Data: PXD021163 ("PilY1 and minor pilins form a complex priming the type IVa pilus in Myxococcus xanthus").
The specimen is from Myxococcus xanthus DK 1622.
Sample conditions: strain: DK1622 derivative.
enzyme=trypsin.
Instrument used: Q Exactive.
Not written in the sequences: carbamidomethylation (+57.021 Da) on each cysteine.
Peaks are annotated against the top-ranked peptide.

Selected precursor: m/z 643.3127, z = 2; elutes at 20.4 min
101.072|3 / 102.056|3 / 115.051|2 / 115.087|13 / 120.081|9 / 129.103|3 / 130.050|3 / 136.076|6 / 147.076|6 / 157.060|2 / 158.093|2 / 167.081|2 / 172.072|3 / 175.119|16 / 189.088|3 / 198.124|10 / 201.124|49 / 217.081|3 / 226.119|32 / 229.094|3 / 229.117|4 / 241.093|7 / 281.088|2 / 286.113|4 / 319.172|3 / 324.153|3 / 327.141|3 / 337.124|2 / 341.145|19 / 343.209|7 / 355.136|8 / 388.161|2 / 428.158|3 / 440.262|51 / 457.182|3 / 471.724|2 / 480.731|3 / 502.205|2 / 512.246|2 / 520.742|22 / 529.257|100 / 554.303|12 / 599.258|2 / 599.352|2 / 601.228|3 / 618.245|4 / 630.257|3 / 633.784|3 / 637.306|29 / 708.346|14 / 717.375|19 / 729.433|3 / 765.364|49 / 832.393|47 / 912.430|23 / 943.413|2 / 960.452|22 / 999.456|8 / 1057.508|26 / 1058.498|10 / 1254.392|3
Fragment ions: imm(Q) at 101.072, imm(Y) at 136.076, y1-NH3 at 158.093, y1 at 175.119, internal PQ-CO at 198.124, a2 at 201.124, internal PQ at 226.119, b2 at 229.117, internal PQD at 341.145, y3 at 343.209, y4 at 440.262, y8-H2O^2 at 471.724, y8^2 at 480.731, y9-NH3^2 at 520.742, y9^2 at 529.257, y5 at 554.303, y6 at 717.375, y7 at 832.393, b8 at 943.413, y8 at 960.452, y9 at 1057.508
Putative peptide: DLPQDYNPPAR - secure
Theoretical neutral mass: 1284.6099 Da | Share of listed intensity explained: 64% | Backbone bonds with an ion: 8 of 10 | Protein match: Tetratricopeptide repeat protein (MXAN_6891, Q1CX67) | Location: 352-362 | Species: Myxococcus xanthus | Observed mass: 1284.611 Da | Order taken from the database: D1-L2, P9-A10